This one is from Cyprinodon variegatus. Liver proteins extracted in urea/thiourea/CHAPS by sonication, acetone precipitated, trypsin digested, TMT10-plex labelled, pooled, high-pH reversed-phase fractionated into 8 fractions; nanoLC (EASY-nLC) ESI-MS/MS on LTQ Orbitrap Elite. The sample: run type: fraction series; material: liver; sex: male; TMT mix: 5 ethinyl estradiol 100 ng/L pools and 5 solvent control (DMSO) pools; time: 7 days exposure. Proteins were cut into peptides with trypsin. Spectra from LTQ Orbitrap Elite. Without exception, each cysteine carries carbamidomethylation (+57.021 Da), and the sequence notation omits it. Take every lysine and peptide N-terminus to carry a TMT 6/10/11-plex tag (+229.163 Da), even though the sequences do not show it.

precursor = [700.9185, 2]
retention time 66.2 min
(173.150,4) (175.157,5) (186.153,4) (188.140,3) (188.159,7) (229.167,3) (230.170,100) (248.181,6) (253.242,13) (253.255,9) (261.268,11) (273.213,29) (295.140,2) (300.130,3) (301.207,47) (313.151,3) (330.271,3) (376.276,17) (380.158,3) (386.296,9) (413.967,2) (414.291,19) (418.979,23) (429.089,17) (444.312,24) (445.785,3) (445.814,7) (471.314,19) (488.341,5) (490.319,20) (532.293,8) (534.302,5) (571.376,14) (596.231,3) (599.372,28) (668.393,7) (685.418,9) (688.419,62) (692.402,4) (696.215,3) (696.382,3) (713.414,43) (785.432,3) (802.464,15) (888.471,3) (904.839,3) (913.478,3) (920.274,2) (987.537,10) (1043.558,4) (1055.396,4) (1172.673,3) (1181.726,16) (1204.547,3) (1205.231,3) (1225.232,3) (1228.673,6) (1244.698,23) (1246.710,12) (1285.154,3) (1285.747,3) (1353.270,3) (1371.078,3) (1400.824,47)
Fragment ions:
mz,ion
376.28,y1
490.32,y2
688.42,y4
802.46,y5
987.54,y7
301.21,b1
414.29,b2
471.31,b3
599.37,b4
713.41,b5
785.43,y5-NH3
696.38,b5-NH3
273.21,a1
386.30,a2
571.38,a4
685.42,a5
692.40,precursor-NH3 2+
1400.82,precursor
295.14,internal NPT-H2O
300.13,internal GQN
313.15,internal NPT
230.17,tag ion
Rank 1: ALGQNPTNK
Posterior probability: 99%
Mods: only the fixed ones
Formula: C55[13C]8H107N15[15N]2O18
Calculated mass: 1399.8189 Da
Matched intensity: 65%
Backbone bonds with an ion: 7 of 8
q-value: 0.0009